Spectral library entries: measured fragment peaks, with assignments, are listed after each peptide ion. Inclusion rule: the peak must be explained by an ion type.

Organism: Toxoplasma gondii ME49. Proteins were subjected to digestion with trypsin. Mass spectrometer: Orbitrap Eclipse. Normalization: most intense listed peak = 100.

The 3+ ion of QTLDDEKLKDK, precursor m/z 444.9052
101.071 = 8 = a1+
102.054 = 7 = Imm-E
129.102 = 100 = y1-H2O+
130.086 = 24 = y1-NH3+
147.113 = 29 = y1+
201.123 = 11 = internal LD-CO
212.103 = 19 = b2-H2O+
213.087 = 8 = b2-NH3+
229.118 = 15 = internal LD
242.186 = 10 = internal KL
244.130 = 10 = y2-H2O+
262.139 = 44 = y2+
357.215 = 8 = internal LKD
371.727 = 67 = y6-H2O++
372.224 = 13 = y3-H2O+
380.732 = 29 = y6++
390.235 = 22 = y3+
429.241 = 11 = y7-H2O++
438.245 = 33 = y7++
438.902 = 26 = p-H2O+++
440.215 = 28 = b4-H2O+
485.307 = 10 = y4-H2O+
486.754 = 25 = y8-H2O++
487.247 = 12 = y8-NH3++
495.759 = 68 = y8++
503.319 = 46 = y4+
543.296 = 9 = y9-H2O++
552.302 = 42 = y9++
555.241 = 55 = b5-H2O+
593.806 = 8 = b10++
631.411 = 20 = y5+
684.284 = 10 = b6-H2O+
875.482 = 13 = y7+
990.511 = 23 = y8+
Confidence in the match: almost certain

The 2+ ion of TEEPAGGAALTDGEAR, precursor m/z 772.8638
102.055 = 3 = Imm-E
141.102 = 16 = internal PA-CO
169.097 = 13 = internal PA
175.118 = 8 = y1+
203.102 = 31 = a2+
213.086 = 3 = b2-H2O+
226.120 = 7 = internal PAG
227.104 = 4 = internal EP
229.130 = 4 = y2-NH3+
231.098 = 46 = b2+
246.156 = 16 = y2+
257.124 = 5 = internal AGGA
259.092 = 4 = internal EE
283.141 = 11 = internal PAGG
342.132 = 6 = b3-H2O+
354.177 = 10 = internal PAGGA
360.142 = 8 = b3+
425.216 = 6 = internal PAGGAA
432.221 = 42 = y4+
547.249 = 11 = y5+
584.288 = 5 = y13-H2O++
593.298 = 56 = y13++
648.297 = 38 = y6+
761.381 = 31 = y7+
784.351 = 3 = b9+
832.418 = 58 = y8+
903.453 = 25 = y9+
960.476 = 28 = y10+
1017.498 = 84 = y11+
1088.536 = 55 = y12+
1185.589 = 100 = y13+
1296.623 = 6 = y14-H2O+
1314.633 = 9 = y14+
Confidence in the match: almost certain

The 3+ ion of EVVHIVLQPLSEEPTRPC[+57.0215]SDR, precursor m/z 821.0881
110.071 = 12 = Imm-H
175.118 = 11 = y1+
201.123 = 6 = a2+
209.139 = 2 = internal VH-CO
223.155 = 7 = internal HI-CO
229.118 = 8 = b2+
237.134 = 6 = internal VH
251.150 = 6 = internal HI
350.219 = 6 = internal VHI
437.251 = 6 = a4+
447.235 = 7 = b4-H2O+
463.304 = 2 = internal HIVL
465.246 = 22 = b4+
494.735 = 6 = y8++
550.335 = 4 = a5+
559.257 = 6 = y9++
560.320 = 3 = b5-H2O+
578.330 = 15 = b5+
634.262 = 4 = y5+
659.388 = 2 = b6-H2O+
677.398 = 8 = b6+
712.030 = 12 = y18+++
712.363 = 25 = y18+++ 13C
745.055 = 2 = y19+++
763.852 = 2 = y13-NH3++
764.350 = 2 = y13-NH3++ 13C
772.362 = 25 = y13++
790.484 = 4 = b7+
815.085 = 9 = p-H2O+++
815.419 = 34 = p-NH3+++
827.388 = 2 = y14-H2O++
827.881 = 9 = y14-NH3++
836.391 = 12 = y14++
836.893 = 14 = y14++ 13C
892.933 = 28 = y15++
893.434 = 38 = y15++ 13C
918.538 = 4 = b8+
933.960 = 3 = y16-NH3++
942.467 = 66 = y16++
942.969 = 100 = y16++ 13C
971.438 = 4 = y8-NH3+
988.464 = 2 = y8+
990.503 = 2 = y17-NH3++
999.009 = 39 = y17++
999.510 = 68 = y17++ 13C
1067.537 = 12 = y18++
1068.040 = 26 = y18++ 13C
1117.071 = 2 = y19++
1316.552 = 2 = y11-NH3+
1526.690 = 3 = y13-NH3+
Confidence in the match: almost certain